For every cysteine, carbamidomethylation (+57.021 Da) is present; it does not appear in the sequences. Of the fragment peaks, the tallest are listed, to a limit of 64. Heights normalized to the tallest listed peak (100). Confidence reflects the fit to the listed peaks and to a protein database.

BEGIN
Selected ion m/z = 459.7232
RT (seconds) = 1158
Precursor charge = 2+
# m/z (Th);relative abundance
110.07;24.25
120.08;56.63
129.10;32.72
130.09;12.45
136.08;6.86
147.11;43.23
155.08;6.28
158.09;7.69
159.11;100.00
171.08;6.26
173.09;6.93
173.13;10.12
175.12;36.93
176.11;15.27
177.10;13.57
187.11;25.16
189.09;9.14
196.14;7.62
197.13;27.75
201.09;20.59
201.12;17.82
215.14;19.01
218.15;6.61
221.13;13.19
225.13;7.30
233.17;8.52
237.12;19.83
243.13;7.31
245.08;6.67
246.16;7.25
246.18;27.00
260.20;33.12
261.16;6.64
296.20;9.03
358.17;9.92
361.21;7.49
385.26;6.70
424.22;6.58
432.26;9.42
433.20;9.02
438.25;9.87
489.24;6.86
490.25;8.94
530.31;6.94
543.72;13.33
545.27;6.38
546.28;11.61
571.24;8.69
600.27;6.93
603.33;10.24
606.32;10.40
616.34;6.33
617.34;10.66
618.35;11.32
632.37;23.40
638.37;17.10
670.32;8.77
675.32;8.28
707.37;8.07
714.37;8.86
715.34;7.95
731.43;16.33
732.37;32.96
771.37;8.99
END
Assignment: FTVM[+15.9949]YNK - 99%
PTMs: oxidation on M4; Elemental formula: C42H63N9O12S; Calculated monoisotopic mass: 917.4317 Da; Precursor mass error: +0.2 ppm; Matched intensity: 22%; Precursor neutral mass: 917.432 Da; Residues the ladder does not order: V3-M4
Marked peaks: 147.11 [y_1]; 261.16 [y_2]; 424.22 [y_3]; 670.32 [y_5]; 771.37 [y_6]; 129.10 [y_1-H2O]; 130.09 [y_1-NH3]; 606.32 [y_5-CH4SO]; 707.37 [y_6-CH4SO]; 221.13 [a_2]; 120.08 [immonium F]; 136.08 [immonium Y]

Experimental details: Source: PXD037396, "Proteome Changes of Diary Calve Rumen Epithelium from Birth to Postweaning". The sample under study is from Bos taurus. The sample: strain: Holstein; material: rumen epithelium. Proteolytic enzyme: trypsin. Which instrument and fragmentation? Q Exactive HF and HCD.